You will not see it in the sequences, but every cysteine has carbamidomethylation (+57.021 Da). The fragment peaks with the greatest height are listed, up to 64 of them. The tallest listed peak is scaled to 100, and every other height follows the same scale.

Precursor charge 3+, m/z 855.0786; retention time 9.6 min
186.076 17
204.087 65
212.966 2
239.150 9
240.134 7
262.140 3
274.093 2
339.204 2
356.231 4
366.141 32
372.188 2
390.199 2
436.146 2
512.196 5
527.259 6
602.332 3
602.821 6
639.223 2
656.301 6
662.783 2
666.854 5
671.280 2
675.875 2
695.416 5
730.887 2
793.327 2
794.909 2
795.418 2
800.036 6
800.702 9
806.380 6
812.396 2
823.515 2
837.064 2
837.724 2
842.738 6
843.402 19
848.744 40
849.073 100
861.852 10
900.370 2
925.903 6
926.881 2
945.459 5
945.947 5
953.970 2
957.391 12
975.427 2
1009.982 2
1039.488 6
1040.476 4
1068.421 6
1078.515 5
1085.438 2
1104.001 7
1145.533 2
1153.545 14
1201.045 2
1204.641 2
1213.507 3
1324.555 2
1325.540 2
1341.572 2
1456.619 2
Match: QKVEKVKHEDQQQGEDEHQDK selected as M+1 (prob. 0.90)
PTMs: none | Share of listed intensity explained: 61% | Bond coverage: 17 of 20 | Source protein: Beta-casein (CSN2, P05814) | Taxon: Homo sapiens | Observed mass: 2562.214 Da (M+1 peak) | Residues whose order the peaks leave open: Q1-K2, E15-D16, D20-K21
What each peak is: {"849.073": "precursor-NH3^3", "848.744": "precursor-H2O^3", "1153.545": "y19^2", "957.391": "y8", "861.852": "y14^2", "239.150": "b2-H2O", "240.134": "b2-NH3", "1104.001": "y18^2", "1039.488": "y17^2", "1068.421": "y9-NH3", "656.301": "y5", "602.821": "b10-NH3^2", "925.903": "y15^2", "527.259": "y4", "666.854": "b11-NH3^2", "695.416": "b6-NH3", "1078.515": "b18-NH3^2", "945.459": "b16-NH3^2", "356.231": "b3", "262.140": "y2", "1213.507": "y10", "602.332": "b10-H2O^2", "975.427": "y16^2", "1204.641": "b10-NH3", "339.204": "b3-NH3", "1324.555": "y11-NH3", "1341.572": "y11", "1085.438": "y9", "390.199": "y3", "900.370": "y7", "730.887": "b12-NH3^2", "795.418": "b13-NH3^2 isotope", "953.970": "b16^2", "372.188": "y3-H2O", "1456.619": "y12", "794.909": "b13-NH3^2", "662.783": "y11-NH3^2", "1009.982": "b17-NH3^2", "823.515": "b7-NH3", "793.327": "y13^2", "671.280": "y11^2"}

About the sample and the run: Sampled organism(s): Homo sapiens. Sample details: material: breast milk. Protease used: trypsin. Fragmentation by HCD.